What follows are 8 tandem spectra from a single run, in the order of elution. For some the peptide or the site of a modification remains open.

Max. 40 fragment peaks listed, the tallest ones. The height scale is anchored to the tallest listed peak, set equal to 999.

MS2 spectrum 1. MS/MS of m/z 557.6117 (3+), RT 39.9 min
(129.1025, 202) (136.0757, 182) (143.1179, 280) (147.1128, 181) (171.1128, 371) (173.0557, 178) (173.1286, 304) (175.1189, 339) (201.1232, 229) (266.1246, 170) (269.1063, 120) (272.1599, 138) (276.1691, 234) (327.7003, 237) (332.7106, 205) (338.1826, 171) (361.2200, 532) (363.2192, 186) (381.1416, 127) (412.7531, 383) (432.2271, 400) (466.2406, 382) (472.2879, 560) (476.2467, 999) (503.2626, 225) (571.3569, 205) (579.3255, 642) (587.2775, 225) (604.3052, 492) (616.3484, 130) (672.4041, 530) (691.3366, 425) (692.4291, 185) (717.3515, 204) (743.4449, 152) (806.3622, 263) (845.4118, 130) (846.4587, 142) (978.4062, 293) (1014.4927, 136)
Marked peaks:
| m/z | ion |
|---|---|
| 175.1189 | y1 |
| 361.2200 | y3 |
| 476.2467 | y4 |
| 604.3052 | y5 |
| 691.3366 | y6 |
| 806.3622 | y7 |
| 978.4062 | y9 |
| 201.1232 | b2 |
| 338.1826 | b3 |
| 466.2406 | b4 |
| 579.3255 | b5 |
| 587.2775 | y5-NH3 |
| 173.1286 | a2 |
| 143.1179 | internal LG-CO |
| 171.1128 | internal LG |
| 173.0557 | internal GD |
| 266.1246 | internal HQ |
Leading candidate: TVHQLLGDDSQDSVR via the M+1 peak
Conf.: 99%
Close rivals: none
Chemical formula: C68H112N22O27
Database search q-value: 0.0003
Source protein: Ser/Thr phosphatase 2A regulatory subunit A (GL50803_007439, A8BYY5)
Residues: 204-218
Stretches of unproven order: T1-V2, G7-D8, S13-V14

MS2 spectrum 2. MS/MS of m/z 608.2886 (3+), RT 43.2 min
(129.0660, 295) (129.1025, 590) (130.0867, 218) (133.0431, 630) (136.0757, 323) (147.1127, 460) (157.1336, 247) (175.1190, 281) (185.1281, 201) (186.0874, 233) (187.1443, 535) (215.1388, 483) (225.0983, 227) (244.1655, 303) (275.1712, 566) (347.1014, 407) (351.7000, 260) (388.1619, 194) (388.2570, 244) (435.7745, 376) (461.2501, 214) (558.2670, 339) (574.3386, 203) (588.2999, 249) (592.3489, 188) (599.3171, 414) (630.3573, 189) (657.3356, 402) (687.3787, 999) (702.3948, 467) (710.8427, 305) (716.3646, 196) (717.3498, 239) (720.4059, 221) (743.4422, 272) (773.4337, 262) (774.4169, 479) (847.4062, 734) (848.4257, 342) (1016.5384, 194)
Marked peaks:
| m/z | ion |
|---|---|
| 147.1127 | y1 |
| 244.1655 | y2 |
| 588.2999 | y5 |
| 225.0983 | b2 |
| 388.1619 | b3 |
| 558.2670 | b5 |
| 657.3356 | b6 |
| 129.1025 | y1-H2O |
| 130.0867 | y1-NH3 |
| 136.0757 | immonium Y |
Leading candidate: SHYVAVFGN[Deamidated]QETENPK via the M+2 peak
Conf.: 70%
Close rivals: SHYVAVFGNQ[Deamidated]ETENPK via the M+2 peak - 20%
Source protein: Kinesin-3 (GL50803_00102101, A8B4Z7)
Residues: 479-494

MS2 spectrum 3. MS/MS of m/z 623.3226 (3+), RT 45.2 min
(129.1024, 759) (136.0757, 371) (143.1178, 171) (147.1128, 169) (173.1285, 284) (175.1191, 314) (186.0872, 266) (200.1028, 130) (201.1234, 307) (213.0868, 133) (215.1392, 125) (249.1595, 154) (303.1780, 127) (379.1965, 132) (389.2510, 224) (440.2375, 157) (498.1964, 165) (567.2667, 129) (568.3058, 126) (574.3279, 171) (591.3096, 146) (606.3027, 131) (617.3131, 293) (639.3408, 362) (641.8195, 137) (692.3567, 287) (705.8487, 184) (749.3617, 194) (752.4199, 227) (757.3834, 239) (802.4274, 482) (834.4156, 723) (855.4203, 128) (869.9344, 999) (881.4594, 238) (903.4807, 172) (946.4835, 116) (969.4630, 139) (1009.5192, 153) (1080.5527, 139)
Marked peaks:
| m/z | ion |
|---|---|
| 175.1191 | y1 |
| 389.2510 | y3 |
| 591.3096 | y5 |
| 692.3567 | y6 |
| 855.4203 | y7 |
| 749.3617 | y12^2+ |
| 834.4156 | y14^2+ |
| 869.9344 | y15^2+ |
| 617.3131 | precursor-NH3^3+ |
| 215.1392 | internal TL |
| 136.0757 | immonium Y |
Leading candidate: KAGIDREELYTSDTLR via the M+1 peak
Conf.: 99%
Close rivals: none
Chemical formula: C79H131N23O29
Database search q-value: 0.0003
Source protein: arginine--tRNA ligase (GL50803_0010521, A8B9N2)
Residues: 510-525
Stretches of unproven order: G3-I4, D5-L9, S12-D13, T14-L15

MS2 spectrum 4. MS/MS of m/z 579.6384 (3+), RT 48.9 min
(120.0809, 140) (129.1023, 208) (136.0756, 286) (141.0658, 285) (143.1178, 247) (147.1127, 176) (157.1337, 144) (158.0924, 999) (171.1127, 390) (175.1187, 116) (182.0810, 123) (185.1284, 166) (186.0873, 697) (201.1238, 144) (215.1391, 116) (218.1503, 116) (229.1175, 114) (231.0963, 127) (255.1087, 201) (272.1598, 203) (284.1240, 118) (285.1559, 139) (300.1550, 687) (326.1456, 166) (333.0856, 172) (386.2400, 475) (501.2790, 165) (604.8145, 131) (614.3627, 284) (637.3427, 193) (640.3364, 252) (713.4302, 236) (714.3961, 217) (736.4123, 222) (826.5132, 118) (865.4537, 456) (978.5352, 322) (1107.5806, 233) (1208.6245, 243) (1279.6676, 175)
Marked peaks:
| m/z | ion |
|---|---|
| 147.1127 | y1 |
| 218.1503 | y2 |
| 386.2400 | y4 |
| 637.3427 | y6 |
| 736.4123 | y7 |
| 865.4537 | y8 |
| 978.5352 | y9 |
| 1107.5806 | y10 |
| 1208.6245 | y11 |
| 604.8145 | y11^2+ |
| 1279.6676 | y12 |
| 640.3364 | y12^2+ |
| 186.0873 | b2 |
| 129.1023 | y1-H2O |
| 201.1238 | y2-NH3 |
| 272.1598 | y3-NH3 |
| 255.1087 | b3-H2O |
| 326.1456 | b4-H2O |
| 158.0924 | a2 |
| 157.1337 | internal AI-CO |
| 185.1284 | internal AI |
| 229.1175 | internal EV |
| 231.0963 | internal TE |
Leading candidate: NASAIATEIEVNHPAAK via the M+1 peak
Conf.: 99%
Close rivals: none
Chemical formula: C74H122N22O26
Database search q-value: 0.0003
Source protein: CCT-theta (GL50803_0013500, A8BAU7)
Residues: 62-78
Stretches of unproven order: N1-A2, S3-I5, N12-H13, P14-A15

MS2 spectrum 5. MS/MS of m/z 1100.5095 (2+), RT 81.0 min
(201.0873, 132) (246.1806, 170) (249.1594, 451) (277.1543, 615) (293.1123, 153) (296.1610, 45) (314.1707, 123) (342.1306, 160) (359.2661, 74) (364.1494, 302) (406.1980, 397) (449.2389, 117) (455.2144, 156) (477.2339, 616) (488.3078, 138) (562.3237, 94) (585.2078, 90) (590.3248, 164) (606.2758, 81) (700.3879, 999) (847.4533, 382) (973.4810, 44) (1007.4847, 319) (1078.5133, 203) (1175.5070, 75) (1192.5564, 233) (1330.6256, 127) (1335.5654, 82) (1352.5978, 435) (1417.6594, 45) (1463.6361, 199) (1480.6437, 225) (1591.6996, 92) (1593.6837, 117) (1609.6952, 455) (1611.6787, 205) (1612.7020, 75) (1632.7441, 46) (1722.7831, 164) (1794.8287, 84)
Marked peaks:
| m/z | ion |
|---|---|
| 246.1806 | y2 |
| 359.2661 | y3 |
| 488.3078 | y4 |
| 700.3879 | y6 |
| 847.4533 | y7 |
| 1007.4847 | y8 |
| 1078.5133 | y9 |
| 1192.5564 | y10 |
| 1352.5978 | y11 |
| 1480.6437 | y12 |
| 1609.6952 | y13 |
| 1722.7831 | y14 |
| 277.1543 | b2 |
| 406.1980 | b3 |
| 477.2339 | b4 |
| 1335.5654 | y11-NH3 |
| 1463.6361 | y12-NH3 |
| 1591.6996 | y13-H2O |
| 1175.5070 | b10-NH3 |
| 249.1594 | a2 |
| 449.2389 | a4 |
| 201.0873 | internal EA |
| 293.1123 | internal YE |
| 296.1610 | internal EAI-H2O |
| 314.1707 | internal EAI |
| 342.1306 | internal PDE |
| 364.1494 | internal YEA |
| 455.2144 | internal PDEI |
Leading candidate: LYEAIEQC[Carbamidomethyl]NAC[Carbamidomethyl]FPDEIVK via the M+1 peak
Conf.: 99%
Close rivals: none
Chemical formula: C96H147N23O32S2
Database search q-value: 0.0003
Source protein: Axoneme central apparatus protein (GL50803_0016202, A8BQI0)
Residues: 471-488
Stretches of unproven order: L1-Y2, P13-D14, V17-K18

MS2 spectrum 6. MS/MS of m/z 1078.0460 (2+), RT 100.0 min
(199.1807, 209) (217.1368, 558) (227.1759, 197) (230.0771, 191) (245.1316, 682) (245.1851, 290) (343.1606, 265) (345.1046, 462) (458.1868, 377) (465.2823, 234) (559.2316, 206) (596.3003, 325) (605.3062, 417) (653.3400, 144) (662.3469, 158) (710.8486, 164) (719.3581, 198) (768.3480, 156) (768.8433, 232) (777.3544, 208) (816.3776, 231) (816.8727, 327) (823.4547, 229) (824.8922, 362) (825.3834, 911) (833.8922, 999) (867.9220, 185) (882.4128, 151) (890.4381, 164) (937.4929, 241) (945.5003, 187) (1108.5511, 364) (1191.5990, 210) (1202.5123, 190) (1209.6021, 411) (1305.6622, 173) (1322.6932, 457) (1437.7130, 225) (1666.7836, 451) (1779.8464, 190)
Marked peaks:
| m/z | ion |
|---|---|
| 245.1851 | y2 |
| 227.1759 | b2 |
| 465.2823 | b4 |
| 823.4547 | b7 |
| 937.4929 | b8 |
| 1108.5511 | b10 |
| 1209.6021 | b11 |
| 605.3062 | b11^2+ |
| 1322.6932 | b12 |
| 1437.7130 | b13 |
| 719.3581 | b13^2+ |
| 1666.7836 | b15 |
| 833.8922 | b15^2+ |
| 1779.8464 | b16 |
| 890.4381 | b16^2+ |
| 816.3776 | y7-NH3 |
| 1191.5990 | b11-H2O |
| 596.3003 | b11-H2O^2+ |
| 1305.6622 | b12-NH3 |
| 653.3400 | b12-NH3^2+ |
| 710.8486 | b13-NH3^2+ |
| 824.8922 | b15-H2O^2+ |
| 825.3834 | b15-NH3^2+ |
| 199.1807 | a2 |
| 217.1368 | internal IM-CO |
| 230.0771 | internal DN |
| 245.1316 | internal IM |
| 343.1606 | internal LDN |
| 345.1046 | internal DND |
| 458.1868 | internal LDND |
Leading candidate: IITHPNFNGNTLDNDIMLI
Conf.: 99%
Close rivals: none
Chemical formula: C95H151N25O30S
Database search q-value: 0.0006
Source protein: Trypsin (P00761)
Residues: 78-96
Termini: one end was not made by the enzyme
Stretches of unproven order: T3-H4, P5-F7, G9-N10, N14-D15

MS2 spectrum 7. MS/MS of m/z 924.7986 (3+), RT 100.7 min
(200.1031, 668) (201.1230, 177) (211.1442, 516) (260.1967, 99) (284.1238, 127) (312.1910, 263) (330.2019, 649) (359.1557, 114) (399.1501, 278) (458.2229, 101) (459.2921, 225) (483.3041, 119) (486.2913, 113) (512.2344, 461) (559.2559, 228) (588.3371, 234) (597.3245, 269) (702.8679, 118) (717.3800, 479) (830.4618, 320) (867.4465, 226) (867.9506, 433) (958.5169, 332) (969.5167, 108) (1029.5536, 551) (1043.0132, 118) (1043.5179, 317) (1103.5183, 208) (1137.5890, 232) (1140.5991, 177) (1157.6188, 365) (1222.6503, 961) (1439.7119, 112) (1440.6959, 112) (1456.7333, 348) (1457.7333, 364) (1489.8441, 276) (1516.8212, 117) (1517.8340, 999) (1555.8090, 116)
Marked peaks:
| m/z | ion |
|---|---|
| 459.2921 | y4 |
| 588.3371 | y5 |
| 717.3800 | y6 |
| 830.4618 | y7 |
| 958.5169 | y8 |
| 1029.5536 | y9 |
| 1157.6188 | y10 |
| 1456.7333 | y13 |
| 1555.8090 | y14 |
| 200.1031 | b2 |
| 559.2559 | b5 |
| 1103.5183 | b10 |
| 201.1230 | y2-NH3 |
| 1140.5991 | y10-NH3 |
| 1439.7119 | y13-NH3 |
| 1457.7333 | y13 M+1 |
Leading candidate: AQMDIESLNTLVGNQQAQIEELQAK via the M+1 peak
Conf.: 60%
Close rivals: AQMDIESLNTLVGN[Deamidated]QQAQIEELQAK - 25%; AQMDIESLNTLVGNQ[Deamidated]QAQIEELQAK - 5%
The extra dalton could be deamidation or an isotope peak.
Source protein: Ankyrin repeat protein 1 (GL50803_0017551, A8BPT2)
Residues: 741-765

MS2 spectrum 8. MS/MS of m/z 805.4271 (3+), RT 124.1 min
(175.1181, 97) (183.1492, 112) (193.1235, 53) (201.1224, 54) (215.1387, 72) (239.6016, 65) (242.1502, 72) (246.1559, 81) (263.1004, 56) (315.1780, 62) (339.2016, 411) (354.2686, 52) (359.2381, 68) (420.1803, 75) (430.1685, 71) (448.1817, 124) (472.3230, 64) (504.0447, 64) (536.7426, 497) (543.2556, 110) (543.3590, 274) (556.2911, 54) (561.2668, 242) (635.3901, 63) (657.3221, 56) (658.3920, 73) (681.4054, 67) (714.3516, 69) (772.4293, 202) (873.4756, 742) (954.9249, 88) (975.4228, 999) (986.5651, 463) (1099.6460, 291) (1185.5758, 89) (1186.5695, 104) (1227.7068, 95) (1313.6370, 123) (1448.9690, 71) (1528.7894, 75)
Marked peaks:
| m/z | ion |
|---|---|
| 175.1181 | y1 |
| 246.1559 | y2 |
| 359.2381 | y3 |
| 472.3230 | y4 |
| 543.3590 | y5 |
| 658.3920 | y6 |
| 772.4293 | y7 |
| 873.4756 | y8 |
| 986.5651 | y9 |
| 1099.6460 | y10 |
| 1227.7068 | y11 |
| 975.4228 | b8 |
| 1185.5758 | b10 |
| 1313.6370 | b11 |
| 183.1492 | a2 |
| 215.1387 | internal LT |
| 242.1502 | internal LQ |
| 263.1004 | internal FD |
| 339.2016 | internal PLQ |
| 1186.5695 | b10 M+1 |
Leading candidate: IPMQENFDPLQLLTNDALIAR via the M+2 peak
Conf.: 98%
Close rivals: none
Chemical formula: C107H174N28O33S
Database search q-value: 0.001
Source protein: Outer-arm dynein beta (GL50803_0017243B, A0A644FF90)
Residues: 87-107
Stretches of unproven order: I1-D8, P9-L10

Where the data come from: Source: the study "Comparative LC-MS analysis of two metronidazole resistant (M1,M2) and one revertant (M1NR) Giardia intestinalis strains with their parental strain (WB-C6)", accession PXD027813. Organism(s): Giardia lamblia ATCC 50803. The peptides result from digestion with trypsin. Acquisition: HCD on Q Exactive Plus.